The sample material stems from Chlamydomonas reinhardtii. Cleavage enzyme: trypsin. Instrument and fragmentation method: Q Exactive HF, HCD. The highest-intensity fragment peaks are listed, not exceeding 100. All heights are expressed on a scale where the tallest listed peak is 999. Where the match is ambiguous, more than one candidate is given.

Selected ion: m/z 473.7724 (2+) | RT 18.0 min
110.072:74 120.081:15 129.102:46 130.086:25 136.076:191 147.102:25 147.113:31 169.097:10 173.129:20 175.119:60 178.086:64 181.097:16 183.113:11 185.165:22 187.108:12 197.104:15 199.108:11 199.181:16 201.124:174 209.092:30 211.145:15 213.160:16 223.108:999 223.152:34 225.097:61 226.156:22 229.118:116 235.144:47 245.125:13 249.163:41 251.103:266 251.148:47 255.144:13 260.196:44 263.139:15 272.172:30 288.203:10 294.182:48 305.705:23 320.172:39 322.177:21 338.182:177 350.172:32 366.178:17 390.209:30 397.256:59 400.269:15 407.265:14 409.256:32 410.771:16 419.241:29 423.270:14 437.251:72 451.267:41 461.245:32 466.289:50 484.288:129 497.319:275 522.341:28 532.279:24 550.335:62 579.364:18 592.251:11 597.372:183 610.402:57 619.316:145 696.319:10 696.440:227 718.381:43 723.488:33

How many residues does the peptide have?
A total of 8 residues.

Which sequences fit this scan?
SYVLSHIK, 0.99

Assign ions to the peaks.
{"Imm-H": 110.072, "y1-H2O+": 129.102, "y1-NH3+": 130.086, "Imm-Y": 136.076, "y1+": 147.113, "internal LS-CO": 173.129, "internal LS-H2O": 183.113, "internal VL-CO": 185.165, "internal SH-CO": 197.104, "internal LS": 201.124, "internal VL": 213.160, "a2+": 223.108, "internal SH": 225.097, "internal YV-CO": 235.144, "b2+": 251.103, "internal HI": 251.148, "y2+": 260.196, "internal YV": 263.139, "internal LSH-H2O": 320.172, "a3+": 322.177, "internal LSH": 338.182, "b3+": 350.172, "y3+": 397.256, "internal VLSH": 437.251, "internal LSHI": 451.267, "y4+": 484.288, "b5-H2O+": 532.279, "y5-H2O+": 579.364, "y5+": 597.372, "y6+": 696.440}

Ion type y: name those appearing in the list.
y1, y2, y3, y4, y5 and y6.

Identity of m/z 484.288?
The ion y4+ gives the peak at m/z 484.288; it corresponds to the last 4 residues (SHIK), charge 1+.